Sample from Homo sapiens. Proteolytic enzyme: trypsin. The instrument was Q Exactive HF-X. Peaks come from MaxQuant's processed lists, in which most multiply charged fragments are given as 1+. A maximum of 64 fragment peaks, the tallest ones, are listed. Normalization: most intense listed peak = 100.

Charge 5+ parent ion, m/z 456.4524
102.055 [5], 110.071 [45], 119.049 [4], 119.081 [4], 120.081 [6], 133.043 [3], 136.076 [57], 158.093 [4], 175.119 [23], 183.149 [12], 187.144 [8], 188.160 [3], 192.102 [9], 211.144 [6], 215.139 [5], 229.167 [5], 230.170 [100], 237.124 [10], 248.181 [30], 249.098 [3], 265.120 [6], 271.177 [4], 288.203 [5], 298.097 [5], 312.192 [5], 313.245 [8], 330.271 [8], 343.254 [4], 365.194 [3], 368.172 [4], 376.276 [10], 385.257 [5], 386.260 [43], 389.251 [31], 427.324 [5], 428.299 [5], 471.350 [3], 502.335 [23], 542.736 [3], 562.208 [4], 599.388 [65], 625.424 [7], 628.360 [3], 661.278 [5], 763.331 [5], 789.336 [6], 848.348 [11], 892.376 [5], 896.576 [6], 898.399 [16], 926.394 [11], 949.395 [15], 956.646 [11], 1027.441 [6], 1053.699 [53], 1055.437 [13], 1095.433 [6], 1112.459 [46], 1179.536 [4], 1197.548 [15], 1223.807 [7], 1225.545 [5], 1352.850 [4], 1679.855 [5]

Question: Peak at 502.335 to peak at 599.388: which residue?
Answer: gap=97.053; residue=proline (P); residue mass=97.053

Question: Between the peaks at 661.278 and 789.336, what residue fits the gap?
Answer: The residue mass of glutamine (Q) is 128.059, which matches the gap of 128.058.

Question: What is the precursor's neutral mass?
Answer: Neutral mass: 2277.226 Da; formula: (m/z − 1.00728) × 5.

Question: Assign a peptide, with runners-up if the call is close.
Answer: {"YTC[+57.0215]HVQHEGLPK[+229.1629]PLTLR": 0.99}

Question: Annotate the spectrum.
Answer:
immonium E	102.055
immonium H	110.071
immonium C(cam)	133.043
immonium Y	136.076
y(1)-NH3	158.093
y(1)	175.119
LP-CO internal	183.149
LT-CO internal	187.144
LP internal	211.144
LT internal	215.139
tag ion	230.170
a(2)	237.124
b(2)	265.120
y(2)-NH3	271.177
y(2)	288.203
C[+57.0215]H internal	298.097
PLT internal	312.192
HVQ internal	365.194
y(3)	389.251
y(4)	502.335
b(4)	562.208
y(5)	599.388
GLPK[+229.1629] internal	625.424
b(5)	661.278
b(6)	789.336
a(7)	898.399
b(7)	926.394
y(6)	956.646
a(8)	1027.441
y(7)	1053.699
b(8)	1055.437
b(9)-NH3	1095.433
b(9)	1112.459
a(10)	1197.548
y(9)	1223.807
b(10)	1225.545
y(10)	1352.850
b(12)	1679.855